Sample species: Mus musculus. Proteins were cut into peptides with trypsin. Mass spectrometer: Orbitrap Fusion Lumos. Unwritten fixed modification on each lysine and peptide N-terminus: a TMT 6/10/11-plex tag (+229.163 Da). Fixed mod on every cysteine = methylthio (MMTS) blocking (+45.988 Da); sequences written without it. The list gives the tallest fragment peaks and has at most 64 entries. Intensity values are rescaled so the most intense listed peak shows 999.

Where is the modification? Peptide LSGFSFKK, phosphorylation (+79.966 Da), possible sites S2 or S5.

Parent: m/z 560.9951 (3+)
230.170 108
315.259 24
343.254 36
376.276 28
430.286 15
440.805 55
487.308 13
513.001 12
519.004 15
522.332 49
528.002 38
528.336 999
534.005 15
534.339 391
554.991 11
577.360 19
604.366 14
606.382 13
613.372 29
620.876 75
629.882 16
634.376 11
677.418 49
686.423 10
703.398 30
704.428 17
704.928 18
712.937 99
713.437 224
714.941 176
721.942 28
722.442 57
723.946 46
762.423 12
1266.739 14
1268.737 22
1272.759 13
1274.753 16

LSGFS(ph)FKK, modified at S5. Take b2 at 430.286, b3 at 487.308 and b4 at 634.376: this evidence fits S5 and not S2.

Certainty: very high, 99%
What each peak is: y1 +K at 376.276, y3^2+ +FK at 440.805, b1 +L at 343.254, b2 +S at 430.286, b3 +G at 487.308, b4 +F at 634.376, y6-98^2+ at 577.360, y7-98^2+ at 620.876, b5-98 at 703.398, b7-98^2+ at 604.366, a1 at 315.259, a4 at 606.382, p-98^3+ at 528.336, p-18^3+ at 554.991, intact tag at 230.170